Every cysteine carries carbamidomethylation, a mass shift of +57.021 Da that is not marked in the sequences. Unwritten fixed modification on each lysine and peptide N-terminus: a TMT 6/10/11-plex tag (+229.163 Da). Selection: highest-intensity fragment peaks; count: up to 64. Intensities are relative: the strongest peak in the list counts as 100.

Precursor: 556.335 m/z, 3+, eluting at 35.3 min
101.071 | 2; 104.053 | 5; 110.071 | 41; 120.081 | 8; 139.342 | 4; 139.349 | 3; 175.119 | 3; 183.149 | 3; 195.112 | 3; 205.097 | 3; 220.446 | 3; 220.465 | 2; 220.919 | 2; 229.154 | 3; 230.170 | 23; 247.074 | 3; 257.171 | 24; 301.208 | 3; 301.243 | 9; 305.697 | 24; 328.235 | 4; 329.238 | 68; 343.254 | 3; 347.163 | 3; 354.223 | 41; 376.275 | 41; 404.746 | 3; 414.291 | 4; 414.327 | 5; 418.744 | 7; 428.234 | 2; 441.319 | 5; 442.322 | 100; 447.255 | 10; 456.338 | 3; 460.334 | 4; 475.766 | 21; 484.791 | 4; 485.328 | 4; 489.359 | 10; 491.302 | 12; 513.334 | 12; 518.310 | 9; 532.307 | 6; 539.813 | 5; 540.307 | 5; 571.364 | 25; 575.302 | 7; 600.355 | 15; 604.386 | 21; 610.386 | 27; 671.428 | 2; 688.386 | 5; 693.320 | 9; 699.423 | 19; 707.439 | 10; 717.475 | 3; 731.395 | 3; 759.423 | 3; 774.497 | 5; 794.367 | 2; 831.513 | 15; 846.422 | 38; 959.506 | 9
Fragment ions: 376.28 = y1 +K, 491.30 = y2 +D, 604.39 = y3 +L, 717.48 = y4 +I, 774.50 = y5 +G, 831.51 = y6 +G, 484.79 = y7^2 +H, 343.25 = b1 +L, 456.34 = b2 +I, 571.36 = b3 +D, 699.42 = b4 +Q, 418.74 = b5^2 +H, 447.26 = b6^2 +G, 475.77 = b7^2 +G, 532.31 = b8^2 +I, 539.81 = y8-H2O^2, 540.31 = y8-NH3^2, 671.43 = a4, 101.07 = imm(Q), 110.07 = imm(H), 230.17 = tag ion
Likeliest peptide: LIDQHGGILDK
Assignment confidence: 99%
Also possible: -
Modifications: only the fixed ones
Monoisotopic mass: 1665.9820 Da
Matched intensity: 35%
Backbone bonds with an ion: 10 of 10
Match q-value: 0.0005
Residues whose order the peaks leave open: none
Another precursor seems to contribute: ALADMDLPPHK, charge 3, m/z 555.99; its peaks: 414.29 = b2, 485.33 = b3, 513.33 = y2, 600.36 = b4, 610.39 = y3, 707.44 = y4, 731.40 = b5, 846.42 = b6, 959.51 = b7

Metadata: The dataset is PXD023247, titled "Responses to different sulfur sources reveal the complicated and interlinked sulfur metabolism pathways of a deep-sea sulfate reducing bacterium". The material is from Oceanidesulfovibrio marinus. Recorded for this sample: run type: fraction series; strain: CS1; material: cells. Peptides were produced with trypsin as the protease. The fragmentation method was HCD, and the measurements were made on Q Exactive Plus.